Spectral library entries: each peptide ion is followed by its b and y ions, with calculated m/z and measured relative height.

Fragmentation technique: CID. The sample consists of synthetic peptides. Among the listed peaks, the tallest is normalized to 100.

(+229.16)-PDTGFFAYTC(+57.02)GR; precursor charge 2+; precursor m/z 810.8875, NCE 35
{"mz": 1179.525, "i": 100} <y_10>
{"mz": 442.250, "i": 76} <b_2>
{"mz": 965.493, "i": 36} <b_7>
{"mz": 747.387, "i": 29} <b_5>
{"mz": 894.456, "i": 22} <b_6>
{"mz": 1078.477, "i": 22} <y_9>
{"mz": 1128.556, "i": 22} <b_8>
{"mz": 727.319, "i": 13} <y_6>
{"mz": 874.388, "i": 12} <y_7>
{"mz": 656.282, "i": 11} <y_5>
{"mz": 1229.604, "i": 9} <b_9>
{"mz": 1021.456, "i": 8} <y_8>
{"mz": 1446.656, "i": 8} <b_11>
{"mz": 543.298, "i": 7} <b_3>
{"mz": 600.319, "i": 7} <b_4>
{"mz": 493.219, "i": 6} <y_4>
{"mz": 1294.552, "i": 5} <y_11>
{"mz": 392.171, "i": 3} <y_3>
{"mz": 1389.635, "i": 3} <b_10>
{"mz": 590.266, "i": 2} <y_10++>
{"mz": 327.223, "i": 1} <b_1>
{"mz": 647.780, "i": 1} <y_11++>

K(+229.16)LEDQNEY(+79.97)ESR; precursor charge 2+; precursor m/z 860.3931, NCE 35
{"mz": 715.419, "i": 100} <b_4>
{"mz": 843.477, "i": 26} <b_5>
{"mz": 471.349, "i": 22} <b_2>
{"mz": 600.392, "i": 17} <b_3>
{"mz": 1086.563, "i": 16} <b_7>
{"mz": 1120.394, "i": 16} <y_8>
{"mz": 634.223, "i": 12} <y_4>
{"mz": 1458.635, "i": 9} <b_9>
{"mz": 262.151, "i": 7} <y_2>
{"mz": 957.520, "i": 6} <b_6>
{"mz": 877.309, "i": 5} <y_6>
{"mz": 1249.437, "i": 5} <y_9>
{"mz": 763.266, "i": 4} <y_5>
{"mz": 1329.593, "i": 3} <b_8>
{"mz": 1362.521, "i": 3} <y_10>
{"mz": 1545.667, "i": 3} <b_10>
{"mz": 391.194, "i": 2} <y_3>
{"mz": 665.300, "i": 2} <b_8++>
{"mz": 729.821, "i": 2} <b_9++>
{"mz": 773.337, "i": 2} <b_10++>
{"mz": 1005.367, "i": 2} <y_7>

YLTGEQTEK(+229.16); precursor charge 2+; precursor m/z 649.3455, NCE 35
{"mz": 511.272, "i": 100} <y_7++>
{"mz": 606.366, "i": 49} <y_3>
{"mz": 734.425, "i": 49} <y_4>
{"mz": 505.318, "i": 34} <y_2>
{"mz": 376.276, "i": 32} <y_1>
{"mz": 920.489, "i": 26} <y_6>
{"mz": 564.266, "i": 20} <b_5>
{"mz": 1021.536, "i": 20} <y_7>
{"mz": 378.202, "i": 13} <b_3>
{"mz": 692.325, "i": 13} <b_6>
{"mz": 863.467, "i": 12} <y_5>
{"mz": 922.415, "i": 11} <b_8>
{"mz": 793.373, "i": 10} <b_7>
{"mz": 277.155, "i": 9} <b_2>
{"mz": 435.224, "i": 4} <b_4>
{"mz": 432.237, "i": 3} <y_5++>
{"mz": 567.814, "i": 3} <y_8++>
{"mz": 367.716, "i": 2} <y_4++>

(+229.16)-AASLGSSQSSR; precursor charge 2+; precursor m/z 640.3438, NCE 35
{"mz": 979.480, "i": 100} <y_10>
{"mz": 908.443, "i": 69} <y_9>
{"mz": 572.361, "i": 66} <b_4>
{"mz": 708.327, "i": 65} <y_7>
{"mz": 477.242, "i": 60} <y_4>
{"mz": 372.244, "i": 55} <b_2>
{"mz": 459.276, "i": 53} <b_3>
{"mz": 301.207, "i": 52} <b_1>
{"mz": 716.414, "i": 46} <b_6>
{"mz": 821.411, "i": 44} <y_8>
{"mz": 931.505, "i": 44} <b_8>
{"mz": 629.382, "i": 43} <b_5>
{"mz": 1018.537, "i": 33} <b_9>
{"mz": 1105.569, "i": 29} <b_10>
{"mz": 564.274, "i": 27} <y_5>
{"mz": 803.446, "i": 24} <b_7>
{"mz": 490.244, "i": 15} <y_10++>
{"mz": 651.306, "i": 15} <y_6>
{"mz": 349.183, "i": 6} <y_3>
{"mz": 411.209, "i": 5} <y_8++>
{"mz": 326.156, "i": 4} <y_6++>
{"mz": 454.725, "i": 4} <y_9++>
{"mz": 262.151, "i": 3} <y_2>
{"mz": 354.667, "i": 1} <y_7++>

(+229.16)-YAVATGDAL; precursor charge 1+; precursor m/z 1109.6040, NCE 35
{"mz": 907.472, "i": 100} <b_7>
{"mz": 978.509, "i": 41} <b_8>
{"mz": 563.339, "i": 32} <b_3>
{"mz": 634.376, "i": 27} <b_4>
{"mz": 464.271, "i": 20} <b_2>
{"mz": 735.424, "i": 19} <b_5>
{"mz": 393.234, "i": 9} <b_1>
{"mz": 792.445, "i": 7} <b_6>
{"mz": 717.378, "i": 3} <y_8>

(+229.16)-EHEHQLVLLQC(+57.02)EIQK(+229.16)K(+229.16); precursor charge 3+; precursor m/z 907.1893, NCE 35
{"mz": 376.276, "i": 100} <y_1>
{"mz": 551.796, "i": 90} <b_7++>
{"mz": 1048.127, "i": 85} <y_13++>
{"mz": 1172.646, "i": 78} <b_15++>
{"mz": 502.262, "i": 76} <b_6++>
{"mz": 861.592, "i": 68} <y_3>
{"mz": 445.720, "i": 66} <b_5++>
{"mz": 1263.750, "i": 63} <y_6>
{"mz": 873.446, "i": 56} <b_12++>
{"mz": 890.432, "i": 51} <b_5>
{"mz": 625.314, "i": 49} <b_3>
{"mz": 1181.177, "i": 49} <y_15++>
{"mz": 608.338, "i": 46} <b_8++>
{"mz": 733.534, "i": 46} <y_2>
{"mz": 979.597, "i": 46} <y_12++>
{"mz": 1112.648, "i": 46} <y_14++>
{"mz": 728.909, "i": 41} <b_10++>
{"mz": 859.026, "i": 41} <y_10++>
{"mz": 1103.719, "i": 41} <y_5>
{"mz": 632.378, "i": 39} <y_6++>
{"mz": 762.373, "i": 39} <b_4>
{"mz": 809.492, "i": 39} <y_9++>
{"mz": 1102.584, "i": 39} <b_7>
{"mz": 359.213, "i": 37} <b_1>
{"mz": 752.950, "i": 34} <y_8++>
{"mz": 1391.808, "i": 34} <y_7>
{"mz": 487.842, "i": 32} <y_4++>
{"mz": 974.676, "i": 32} <y_4>
{"mz": 664.880, "i": 29} <b_9++>
{"mz": 696.408, "i": 29} <y_7++>
{"mz": 1003.516, "i": 29} <b_6>
{"mz": 496.272, "i": 24} <b_2>
{"mz": 1215.668, "i": 24} <b_8>
{"mz": 552.363, "i": 22} <y_5++>
{"mz": 808.924, "i": 22} <b_11++>
{"mz": 1328.752, "i": 20} <b_9>
{"mz": 1456.811, "i": 20} <b_10>
{"mz": 431.300, "i": 17} <y_3++>
{"mz": 1504.892, "i": 17} <y_8>
{"mz": 367.270, "i": 15} <y_2++>
{"mz": 929.988, "i": 15} <b_13++>
{"mz": 994.017, "i": 15} <b_14++>
{"mz": 915.568, "i": 12} <y_11++>
{"mz": 1617.976, "i": 12} <y_9>
{"mz": 381.690, "i": 7} <b_4++>
{"mz": 313.161, "i": 5} <b_3++>
{"mz": 1745.884, "i": 5} <b_12>
{"mz": 1987.027, "i": 5} <b_14>
{"mz": 1830.129, "i": 2} <y_11>

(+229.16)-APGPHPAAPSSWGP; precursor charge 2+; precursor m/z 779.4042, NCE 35
{"mz": 928.520, "i": 100} <b_8>
{"mz": 721.873, "i": 95} <b_13++>
{"mz": 689.393, "i": 87} <b_5>
{"mz": 630.288, "i": 52} <y_6>
{"mz": 869.415, "i": 44} <y_9>
{"mz": 464.764, "i": 40} <b_8++>
{"mz": 693.362, "i": 31} <b_12++>
{"mz": 857.483, "i": 28} <b_7>
{"mz": 701.325, "i": 19} <y_7>
{"mz": 1257.601, "i": 17} <y_13>
{"mz": 301.207, "i": 14} <b_1>
{"mz": 600.322, "i": 13} <b_11++>
{"mz": 429.245, "i": 12} <b_7++>
{"mz": 455.282, "i": 6} <b_3>
{"mz": 556.806, "i": 6} <b_10++>
{"mz": 629.304, "i": 5} <y_13++>
{"mz": 513.290, "i": 4} <b_9++>
{"mz": 359.171, "i": 3} <y_3>
{"mz": 1112.605, "i": 3} <b_10>
{"mz": 1199.637, "i": 3} <b_11>
{"mz": 446.203, "i": 2} <y_4>
{"mz": 533.235, "i": 2} <y_5>
{"mz": 552.334, "i": 2} <b_4>
{"mz": 1103.527, "i": 2} <y_11>
{"mz": 1160.548, "i": 2} <y_12>
{"mz": 398.260, "i": 1} <b_2>
{"mz": 786.446, "i": 1} <b_6>
{"mz": 1385.716, "i": 1} <b_12>

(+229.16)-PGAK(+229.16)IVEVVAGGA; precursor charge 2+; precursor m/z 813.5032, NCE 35
{"mz": 768.979, "i": 100} <b_12++>
{"mz": 676.439, "i": 64} <b_9++>
{"mz": 626.905, "i": 63} <b_8++>
{"mz": 577.371, "i": 43} <b_7++>
{"mz": 512.850, "i": 11} <b_6++>
{"mz": 1024.692, "i": 5} <b_6>
{"mz": 925.624, "i": 4} <b_5>
{"mz": 455.282, "i": 3} <b_3>
{"mz": 701.383, "i": 3} <y_8>
{"mz": 711.958, "i": 3} <b_10++>
{"mz": 740.469, "i": 3} <b_11++>
{"mz": 1153.734, "i": 3} <b_7>
{"mz": 1252.803, "i": 3} <b_8>
{"mz": 650.395, "i": 2} <y_12++>
{"mz": 1171.725, "i": 2} <y_10>
{"mz": 374.203, "i": 1} <y_5>
{"mz": 384.244, "i": 1} <b_2>
{"mz": 473.272, "i": 1} <y_6>
{"mz": 586.366, "i": 1} <y_10++>
{"mz": 602.314, "i": 1} <y_7>
{"mz": 1351.871, "i": 1} <b_9>

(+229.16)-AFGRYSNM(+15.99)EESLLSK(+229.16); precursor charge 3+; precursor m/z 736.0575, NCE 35
{"mz": 715.832, "i": 100} <b_10++>
{"mz": 1025.537, "i": 27} <b_7>
{"mz": 463.308, "i": 11} <y_2>
{"mz": 576.392, "i": 11} <y_3>
{"mz": 759.348, "i": 8} <b_11++>
{"mz": 776.508, "i": 8} <y_5>
{"mz": 815.890, "i": 8} <b_12++>
{"mz": 872.432, "i": 8} <b_13++>
{"mz": 376.276, "i": 5} <y_1>
{"mz": 689.476, "i": 5} <y_4>
{"mz": 953.483, "i": 5} <y_14++>
{"mz": 651.311, "i": 3} <b_9++>
{"mz": 905.551, "i": 3} <y_6>
{"mz": 915.948, "i": 3} <b_14++>

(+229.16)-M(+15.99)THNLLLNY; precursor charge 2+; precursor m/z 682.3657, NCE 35
{"mz": 478.253, "i": 100} <b_2>
{"mz": 591.829, "i": 79} <b_8++>
{"mz": 534.807, "i": 67} <b_7++>
{"mz": 421.723, "i": 52} <b_5++>
{"mz": 955.523, "i": 30} <b_6>
{"mz": 1068.607, "i": 19} <b_7>
{"mz": 842.439, "i": 18} <b_5>
{"mz": 365.181, "i": 13} <b_4++>
{"mz": 296.124, "i": 8} <y_2>
{"mz": 409.208, "i": 8} <y_3>
{"mz": 615.312, "i": 7} <b_3>
{"mz": 729.355, "i": 6} <b_4>
{"mz": 522.292, "i": 5} <y_4>
{"mz": 635.376, "i": 2} <y_5>
{"mz": 749.419, "i": 2} <y_6>

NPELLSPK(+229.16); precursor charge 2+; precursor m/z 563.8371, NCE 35
{"mz": 473.328, "i": 100} <y_2>
{"mz": 654.346, "i": 54} <b_6>
{"mz": 376.276, "i": 42} <y_1>
{"mz": 673.445, "i": 34} <y_4>
{"mz": 454.230, "i": 31} <b_4>
{"mz": 506.816, "i": 9} <y_7++>
{"mz": 786.529, "i": 9} <y_5>
{"mz": 341.146, "i": 8} <b_3>
{"mz": 212.103, "i": 5} <b_2>
{"mz": 458.289, "i": 3} <y_6++>
{"mz": 567.314, "i": 1} <b_5>
{"mz": 915.571, "i": 1} <y_6>